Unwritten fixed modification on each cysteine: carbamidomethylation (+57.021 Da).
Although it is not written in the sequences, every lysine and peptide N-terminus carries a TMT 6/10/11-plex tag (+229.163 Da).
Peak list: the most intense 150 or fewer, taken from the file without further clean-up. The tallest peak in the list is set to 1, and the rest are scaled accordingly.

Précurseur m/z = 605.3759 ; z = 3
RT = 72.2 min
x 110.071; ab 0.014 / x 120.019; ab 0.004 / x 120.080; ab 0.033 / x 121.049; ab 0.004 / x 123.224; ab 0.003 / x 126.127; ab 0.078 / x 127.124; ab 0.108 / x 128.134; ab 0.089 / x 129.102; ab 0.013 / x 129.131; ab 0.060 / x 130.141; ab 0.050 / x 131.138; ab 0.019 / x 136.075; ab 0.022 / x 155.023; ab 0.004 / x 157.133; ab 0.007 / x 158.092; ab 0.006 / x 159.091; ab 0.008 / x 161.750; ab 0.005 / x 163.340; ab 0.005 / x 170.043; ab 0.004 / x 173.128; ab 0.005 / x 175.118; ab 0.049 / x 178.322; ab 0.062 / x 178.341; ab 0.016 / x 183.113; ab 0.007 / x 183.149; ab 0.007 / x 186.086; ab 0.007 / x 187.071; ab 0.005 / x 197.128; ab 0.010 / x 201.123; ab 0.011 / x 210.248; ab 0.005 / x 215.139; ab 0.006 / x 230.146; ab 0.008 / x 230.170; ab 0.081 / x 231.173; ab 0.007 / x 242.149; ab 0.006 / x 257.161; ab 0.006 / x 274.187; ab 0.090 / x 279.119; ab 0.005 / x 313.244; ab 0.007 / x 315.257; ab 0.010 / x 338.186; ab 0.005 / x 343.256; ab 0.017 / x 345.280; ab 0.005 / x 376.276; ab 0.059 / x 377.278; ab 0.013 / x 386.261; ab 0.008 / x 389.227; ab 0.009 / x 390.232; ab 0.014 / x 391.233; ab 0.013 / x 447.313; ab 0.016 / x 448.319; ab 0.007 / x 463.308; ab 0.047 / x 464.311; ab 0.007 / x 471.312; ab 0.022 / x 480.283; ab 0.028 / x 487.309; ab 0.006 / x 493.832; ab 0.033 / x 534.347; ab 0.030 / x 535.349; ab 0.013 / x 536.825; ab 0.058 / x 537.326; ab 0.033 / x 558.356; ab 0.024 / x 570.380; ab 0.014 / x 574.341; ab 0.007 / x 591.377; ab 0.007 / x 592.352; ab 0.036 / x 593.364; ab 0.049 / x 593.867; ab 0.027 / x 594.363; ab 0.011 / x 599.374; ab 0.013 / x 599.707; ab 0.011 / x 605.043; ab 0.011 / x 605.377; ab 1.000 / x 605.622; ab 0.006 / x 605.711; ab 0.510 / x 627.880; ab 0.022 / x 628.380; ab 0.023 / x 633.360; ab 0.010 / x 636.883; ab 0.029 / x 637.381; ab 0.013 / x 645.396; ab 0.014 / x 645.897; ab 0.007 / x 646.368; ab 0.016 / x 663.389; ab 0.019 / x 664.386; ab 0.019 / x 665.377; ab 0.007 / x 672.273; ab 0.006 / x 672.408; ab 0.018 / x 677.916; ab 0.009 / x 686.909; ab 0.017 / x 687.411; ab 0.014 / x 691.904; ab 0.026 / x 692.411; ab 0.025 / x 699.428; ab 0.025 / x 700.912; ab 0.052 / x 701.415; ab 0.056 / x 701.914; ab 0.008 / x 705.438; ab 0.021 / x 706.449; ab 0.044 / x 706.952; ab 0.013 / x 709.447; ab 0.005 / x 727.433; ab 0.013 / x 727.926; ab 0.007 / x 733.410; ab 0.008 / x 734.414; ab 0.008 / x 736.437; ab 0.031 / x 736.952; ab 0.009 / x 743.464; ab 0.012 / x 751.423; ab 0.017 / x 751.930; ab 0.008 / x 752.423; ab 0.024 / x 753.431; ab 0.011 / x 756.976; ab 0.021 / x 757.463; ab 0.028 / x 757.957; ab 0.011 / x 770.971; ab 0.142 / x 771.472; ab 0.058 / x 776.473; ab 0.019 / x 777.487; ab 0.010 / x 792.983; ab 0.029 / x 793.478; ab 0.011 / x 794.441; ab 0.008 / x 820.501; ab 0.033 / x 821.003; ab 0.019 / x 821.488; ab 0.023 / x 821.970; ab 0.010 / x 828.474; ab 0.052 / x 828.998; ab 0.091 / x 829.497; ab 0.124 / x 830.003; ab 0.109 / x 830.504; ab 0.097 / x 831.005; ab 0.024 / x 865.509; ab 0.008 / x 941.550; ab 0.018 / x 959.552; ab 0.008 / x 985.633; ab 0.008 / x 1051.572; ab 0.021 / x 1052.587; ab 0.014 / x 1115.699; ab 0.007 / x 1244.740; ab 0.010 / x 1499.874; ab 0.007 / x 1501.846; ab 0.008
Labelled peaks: y1 +R (175.118), y2 +V (274.187), y6^2+ (493.832), y7 +E (1115.699), y7^2+ (558.356), y8 +E (1244.740), y9^2+ +V (672.408), y10^2+ +Q (736.437), b1 +L (343.256), b2 +Q (471.312), b3 +V (570.380), b4 +E (699.428), b5 +E (828.474), b6 +L (941.550), b8^2+ +LK (706.449), b9^2+ +E (770.971), b10^2+ +V (820.501), y1-NH3 (158.092), y2-NH3 (257.161), y4-NH3 (743.464), y10-H2O^2+ (727.433), a1 (315.257), prec-H2O^3+ (599.374), prec^3+ (605.377), tag ion (230.170), reporter ion (126.127), reporter ion (127.124), reporter ion (128.134), reporter ion (129.131), reporter ion (130.141), reporter ion (131.138), tag ion isotope (231.173), prec-H2O^3+ isotope (599.707), prec^3+ isotope (605.711), b8^2+ isotope (706.952), b9^2+ isotope (771.472), b10^2+ isotope (821.003)
Interpretation: LQVEELLKEVR
Match probability: 0.99
Molecular formula: C76[13C]8H146N18[15N]2O23; Calculated mass: 1813.1079 Da; Matched intensity: 58%; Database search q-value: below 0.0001; From protein: Nucleolar protein 6 (NOL6, Q9H6R4); Protein's organism: Homo sapiens; Order not fixed by the main ion series: L7-K8
Likely interfering peptide: SLFSSIGEVESAK (3+, m/z 604.68): y1 (376.276), y2 (447.313), y3 (534.347), y4 (663.389), b4 (664.386), b5 (751.423)

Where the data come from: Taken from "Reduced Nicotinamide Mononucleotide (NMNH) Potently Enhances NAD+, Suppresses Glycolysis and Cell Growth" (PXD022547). This one is from Homo sapiens. Sample details: material: cultured cells. Digest: trypsin. Acquisition: HCD on Orbitrap Fusion Lumos.